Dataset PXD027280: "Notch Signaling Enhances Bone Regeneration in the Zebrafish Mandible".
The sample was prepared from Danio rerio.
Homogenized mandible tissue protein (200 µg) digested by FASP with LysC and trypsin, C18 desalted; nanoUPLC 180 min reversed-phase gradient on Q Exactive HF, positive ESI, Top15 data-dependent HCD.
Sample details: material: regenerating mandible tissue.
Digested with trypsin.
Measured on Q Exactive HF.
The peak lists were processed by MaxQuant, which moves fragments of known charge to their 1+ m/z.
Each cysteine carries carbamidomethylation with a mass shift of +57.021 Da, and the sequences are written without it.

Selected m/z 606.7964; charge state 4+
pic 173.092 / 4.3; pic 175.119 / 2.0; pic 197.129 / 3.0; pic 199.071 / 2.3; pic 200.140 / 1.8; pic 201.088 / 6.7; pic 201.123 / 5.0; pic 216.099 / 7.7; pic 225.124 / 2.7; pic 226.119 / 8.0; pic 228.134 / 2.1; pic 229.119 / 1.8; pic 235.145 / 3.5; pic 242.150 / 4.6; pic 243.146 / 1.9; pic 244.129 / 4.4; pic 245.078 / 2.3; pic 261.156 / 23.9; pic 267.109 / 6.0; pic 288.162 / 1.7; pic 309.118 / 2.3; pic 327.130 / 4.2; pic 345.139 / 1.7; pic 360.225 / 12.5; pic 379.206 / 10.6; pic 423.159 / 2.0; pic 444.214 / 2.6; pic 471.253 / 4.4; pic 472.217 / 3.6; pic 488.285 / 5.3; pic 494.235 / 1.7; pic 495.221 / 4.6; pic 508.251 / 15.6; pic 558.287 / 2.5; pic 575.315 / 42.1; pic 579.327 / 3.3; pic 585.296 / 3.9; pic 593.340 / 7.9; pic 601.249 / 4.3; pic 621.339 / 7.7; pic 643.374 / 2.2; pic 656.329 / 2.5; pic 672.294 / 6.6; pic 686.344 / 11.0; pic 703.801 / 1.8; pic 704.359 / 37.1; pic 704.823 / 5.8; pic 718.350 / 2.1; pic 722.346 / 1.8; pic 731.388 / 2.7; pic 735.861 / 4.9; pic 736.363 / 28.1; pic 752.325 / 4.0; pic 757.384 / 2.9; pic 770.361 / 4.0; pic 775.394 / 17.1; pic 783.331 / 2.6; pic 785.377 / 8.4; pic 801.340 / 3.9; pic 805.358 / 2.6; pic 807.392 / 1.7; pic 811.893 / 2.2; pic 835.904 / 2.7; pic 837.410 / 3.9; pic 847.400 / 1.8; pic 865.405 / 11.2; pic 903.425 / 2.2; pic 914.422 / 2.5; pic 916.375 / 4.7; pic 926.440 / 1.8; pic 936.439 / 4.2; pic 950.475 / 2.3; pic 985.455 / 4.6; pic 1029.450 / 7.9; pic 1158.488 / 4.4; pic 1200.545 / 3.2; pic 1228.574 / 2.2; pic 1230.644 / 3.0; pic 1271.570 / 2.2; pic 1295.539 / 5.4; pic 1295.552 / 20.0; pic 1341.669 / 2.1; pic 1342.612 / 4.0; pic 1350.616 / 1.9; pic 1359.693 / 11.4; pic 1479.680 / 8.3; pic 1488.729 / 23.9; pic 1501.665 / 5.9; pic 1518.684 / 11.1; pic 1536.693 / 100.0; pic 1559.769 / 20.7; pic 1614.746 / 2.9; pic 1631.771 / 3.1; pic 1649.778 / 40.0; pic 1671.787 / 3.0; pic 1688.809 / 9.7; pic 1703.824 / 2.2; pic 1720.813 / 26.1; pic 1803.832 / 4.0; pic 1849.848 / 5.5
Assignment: LQHELDEAEERADIAESQVNK
Chance of being right: 0.60
Alternative assignments: IQHELDEAEERADIAESQVNK, probability 0.40
Mass alone cannot separate the I and L versions.
Labelled peaks for the first candidate: y2 at 261.156, y3 at 360.225, y4 at 488.285, y5 at 575.315, y5^2 at 288.162, y6 at 704.359, y7 at 775.394, y11 at 1230.644, y12 at 1359.693, y13 at 1488.729, y14 at 1559.769, y15 at 1688.809, y16 at 1803.832, b2 at 242.150, b3 at 379.206, b4 at 508.251, b5 at 621.339, b6 at 736.363, b7 at 865.405, b8 at 936.439, b11 at 1350.616, b13 at 1536.693, b14 at 1649.778, b15 at 1720.813, b16 at 1849.848, y2-H2O at 243.146, y2-NH3 at 244.129, y4-NH3 at 471.253, y5-NH3 at 558.287, y6-H2O at 686.344, y7-H2O at 757.384, y12-H2O at 1341.669, y13-H2O^2 at 735.861, y15-NH3 at 1671.787, y15-H2O^2 at 835.904, b2-NH3 at 225.124, b6-H2O at 718.350, b7-H2O at 847.400, b13-H2O at 1518.684, b14-H2O at 1631.771, a5 at 593.340, a7 at 837.410, internal-EA-CO at 173.092, internal-QV-CO at 200.140, internal-EA at 201.088, internal-LD-CO at 201.123, internal-SQ at 216.099, internal-QV at 228.134, internal-LD at 229.119, internal-DE at 245.078, internal-HE at 267.109, internal-ESQ-H2O at 327.130, internal-ESQ at 345.139, internal-ERAD at 472.217, internal-HELD at 495.221